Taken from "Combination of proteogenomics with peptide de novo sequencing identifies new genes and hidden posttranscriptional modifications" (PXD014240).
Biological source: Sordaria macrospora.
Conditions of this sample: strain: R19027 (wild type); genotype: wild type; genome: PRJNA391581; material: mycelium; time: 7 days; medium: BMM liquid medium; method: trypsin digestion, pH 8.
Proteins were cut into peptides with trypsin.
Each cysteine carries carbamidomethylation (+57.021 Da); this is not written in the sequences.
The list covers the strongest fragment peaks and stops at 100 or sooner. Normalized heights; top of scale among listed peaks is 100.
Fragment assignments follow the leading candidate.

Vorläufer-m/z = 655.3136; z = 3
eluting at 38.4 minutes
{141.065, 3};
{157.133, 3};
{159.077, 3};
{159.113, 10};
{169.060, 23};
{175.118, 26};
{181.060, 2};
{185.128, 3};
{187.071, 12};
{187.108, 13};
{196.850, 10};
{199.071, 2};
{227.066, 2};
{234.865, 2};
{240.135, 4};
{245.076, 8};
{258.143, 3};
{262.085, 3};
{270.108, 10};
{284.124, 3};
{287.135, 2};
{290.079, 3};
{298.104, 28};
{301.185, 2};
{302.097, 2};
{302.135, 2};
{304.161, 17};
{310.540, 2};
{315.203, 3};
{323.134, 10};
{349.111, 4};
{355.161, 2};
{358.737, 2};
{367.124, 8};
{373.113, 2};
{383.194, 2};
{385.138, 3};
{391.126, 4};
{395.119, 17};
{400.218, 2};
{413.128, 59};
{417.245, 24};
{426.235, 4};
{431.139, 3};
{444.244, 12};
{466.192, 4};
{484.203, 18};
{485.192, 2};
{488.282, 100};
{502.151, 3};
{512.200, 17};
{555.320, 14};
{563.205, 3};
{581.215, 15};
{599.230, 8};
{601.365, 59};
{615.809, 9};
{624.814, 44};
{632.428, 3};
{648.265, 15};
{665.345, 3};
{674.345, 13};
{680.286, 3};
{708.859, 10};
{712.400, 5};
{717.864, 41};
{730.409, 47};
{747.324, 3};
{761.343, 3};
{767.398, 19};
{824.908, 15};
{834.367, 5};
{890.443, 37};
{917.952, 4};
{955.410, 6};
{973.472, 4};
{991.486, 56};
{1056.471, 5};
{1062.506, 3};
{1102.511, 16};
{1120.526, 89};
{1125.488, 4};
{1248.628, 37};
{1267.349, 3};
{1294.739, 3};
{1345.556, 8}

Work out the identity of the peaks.
ion	m/z
y1 +R	175.118
y2 +E	304.161
y3 +I	417.245
y4 +A	488.282
y5 +I	601.365
y5++	301.185
y6 +E	730.409
y7 +C	890.443
y8 +T	991.486
y9 +E	1120.526
y10 +K	1248.628
y10++	624.814
y11++ +V	674.345
y12++ +S	717.864
y13++ +V	767.398
y14++ +D	824.908
y16++ +GE	917.952
b2 +EG	187.071
b4 +ED	431.139
y2-NH3	287.135
y3-NH3	400.218
y6-H2O	712.400
y8-H2O	973.472
y9-H2O	1102.511
y10-H2O++	615.809
y11-H2O++	665.345
y12-H2O++	708.859
b2-H2O	169.060
b3-H2O	298.104
b4-H2O	413.128
b5-H2O	512.200
b6-H2O	599.230
b10-H2O	1056.471
b12-H2O	1345.556
a2	159.077
internal IA-CO	157.133
internal VS-CO	159.113
internal IA	185.128
internal VS	187.108
internal ED-H2O	227.066
internal KE-H2O	240.135
internal ED	245.076
internal KE	258.143
internal TC	262.085
internal DVS-H2O	284.124
internal CE	290.079
internal GED	302.097
internal DVS	302.135
internal SVK	315.203
internal ETC	391.126
internal SVKE	444.244

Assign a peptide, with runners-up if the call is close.
EGEDVSVKETCEIAIER
Conf.: 0.99